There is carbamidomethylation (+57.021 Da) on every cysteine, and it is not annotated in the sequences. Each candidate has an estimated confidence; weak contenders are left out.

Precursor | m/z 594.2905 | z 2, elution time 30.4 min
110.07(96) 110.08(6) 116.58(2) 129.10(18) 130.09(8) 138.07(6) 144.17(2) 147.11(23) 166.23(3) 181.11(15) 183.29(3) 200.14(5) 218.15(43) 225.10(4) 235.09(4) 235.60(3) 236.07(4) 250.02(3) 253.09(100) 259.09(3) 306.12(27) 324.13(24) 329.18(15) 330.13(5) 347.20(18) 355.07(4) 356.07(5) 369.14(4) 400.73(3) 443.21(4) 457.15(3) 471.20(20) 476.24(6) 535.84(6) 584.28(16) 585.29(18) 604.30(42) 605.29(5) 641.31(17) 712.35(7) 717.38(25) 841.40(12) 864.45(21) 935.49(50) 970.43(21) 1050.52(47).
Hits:
1. HDAFLGAEEAK: 0.99
Modifications: none
Precursor error: +3.9 ppm
Cleavages seen: 10 of 10
Protein: Calumenin (CALU, O43852)
Residues: 49-59
Protein's organism: Homo sapiens
Precursor neutral mass: 1186.566 Da
Order taken from the database: none
Peak assignments:
| m/z | ion |
|---|---|
| 147.11 | y1 |
| 218.15 | y2 |
| 347.20 | y3 |
| 476.24 | y4 |
| 604.30 | y6 |
| 717.38 | y7 |
| 864.45 | y8 |
| 935.49 | y9 |
| 1050.52 | y10 |
| 253.09 | b2 |
| 324.13 | b3 |
| 471.20 | b4 |
| 584.28 | b5 |
| 641.31 | b6 |
| 712.35 | b7 |
| 841.40 | b8 |
| 970.43 | b9 |
| 129.10 | y1-H2O |
| 130.09 | y1-NH3 |
| 200.14 | y2-H2O |
| 329.18 | y3-H2O |
| 235.09 | b2-H2O |
| 306.12 | b3-H2O |
| 225.10 | a2 |
| 443.21 | a4 |
| 585.29 | precursor-H2O²⁺ |
| 259.09 | internal EE |
| 330.13 | internal AEE |
| 110.07 | imm(H) |

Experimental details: The sample was sourced from Homo sapiens. Note that fragmentation was by HCD.